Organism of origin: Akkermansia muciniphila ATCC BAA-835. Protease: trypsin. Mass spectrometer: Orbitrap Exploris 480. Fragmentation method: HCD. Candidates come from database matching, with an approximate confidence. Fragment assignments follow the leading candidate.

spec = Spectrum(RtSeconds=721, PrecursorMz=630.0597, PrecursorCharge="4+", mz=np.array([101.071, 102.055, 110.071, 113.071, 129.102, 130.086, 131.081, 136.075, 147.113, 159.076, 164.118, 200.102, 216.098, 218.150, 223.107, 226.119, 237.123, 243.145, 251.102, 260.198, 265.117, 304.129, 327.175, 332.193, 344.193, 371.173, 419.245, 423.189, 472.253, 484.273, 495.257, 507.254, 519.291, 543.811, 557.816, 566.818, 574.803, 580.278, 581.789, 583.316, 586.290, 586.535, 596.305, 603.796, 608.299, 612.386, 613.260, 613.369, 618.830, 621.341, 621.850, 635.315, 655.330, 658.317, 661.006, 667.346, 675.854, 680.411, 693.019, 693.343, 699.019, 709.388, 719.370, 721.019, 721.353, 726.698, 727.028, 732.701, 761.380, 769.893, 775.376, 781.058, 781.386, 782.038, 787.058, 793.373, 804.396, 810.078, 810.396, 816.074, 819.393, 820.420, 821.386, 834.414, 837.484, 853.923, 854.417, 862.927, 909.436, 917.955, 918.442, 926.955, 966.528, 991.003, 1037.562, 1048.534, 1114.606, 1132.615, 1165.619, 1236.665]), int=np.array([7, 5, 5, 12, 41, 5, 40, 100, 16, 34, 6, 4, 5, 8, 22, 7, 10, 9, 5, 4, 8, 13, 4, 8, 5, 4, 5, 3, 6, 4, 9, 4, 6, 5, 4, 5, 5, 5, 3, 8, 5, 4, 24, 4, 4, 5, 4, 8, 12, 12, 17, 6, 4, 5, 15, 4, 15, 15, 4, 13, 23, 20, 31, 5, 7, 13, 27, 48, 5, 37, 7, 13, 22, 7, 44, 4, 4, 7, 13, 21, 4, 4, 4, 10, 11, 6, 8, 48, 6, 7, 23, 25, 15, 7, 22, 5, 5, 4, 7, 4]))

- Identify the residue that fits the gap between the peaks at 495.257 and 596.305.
  A residue mass of 101.048, that of threonine (T), matches the observed gap of 101.048.

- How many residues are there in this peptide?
  23 residues.

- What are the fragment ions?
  {"y1 +K": 147.11, "y2 +A": 218.15, "y3 +N": 332.19, "y4 +Y": 495.26, "y5 +T": 596.31, "y6 +I": 709.39, "y7 +K": 837.48, "y7^2+": 419.25, "y8 +E": 966.53, "y9 +A": 1037.56, "y10 +Q": 1165.62, "y10^2+": 583.32, "y11 +A": 1236.67, "y11^2+": 618.83, "y12^2+ +N": 675.85, "y13^2+ +S": 719.37, "y14^2+ +T": 769.89, "y15^2+ +E": 834.41, "y16^2+ +G": 862.93, "y17^2+ +Q": 926.96, "y18^2+ +K": 991.00, "y18^3+": 661.01, "y19^3+ +N": 699.02, "y20^3+ +T": 732.70, "y21^3+ +Y": 787.06, "y22^3+ +S": 816.07, "b2 +AS": 159.08, "b4 +YT": 423.19, "y1-H2O": 129.10, "y1-NH3": 130.09, "y10-NH3^2+": 574.80, "y12-NH3^2+": 667.35, "y14-NH3^2+": 761.38, "y16-H2O^2+": 853.92, "y16-NH3^2+": 854.42, "y17-H2O^2+": 917.96, "y17-NH3^2+": 918.44, "b3-H2O": 304.13, "b7-H2O": 775.38, "a2": 131.08, "internal AQ": 200.10, "internal TN": 216.10, "internal SY-CO": 223.11, "internal YT-CO": 237.12, "internal NK": 243.15, "internal SY": 251.10, "internal YT": 265.12, "internal TNK": 344.19, "internal TNKQ": 472.25, "internal YTNK": 507.25, "immonium Q": 101.07, "immonium E": 102.06, "immonium Y": 136.08}

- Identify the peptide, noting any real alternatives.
    ASYTNKQGETSNAQAEKITYNAK, probability 99%

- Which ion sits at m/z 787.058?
  Peak m/z 787.058 -> y21^3+: the last 21 residues (YTNKQGETSNAQAEKITYNAK), charge 3+.

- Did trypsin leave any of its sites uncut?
  Total missed: 2 (after K6 and K17).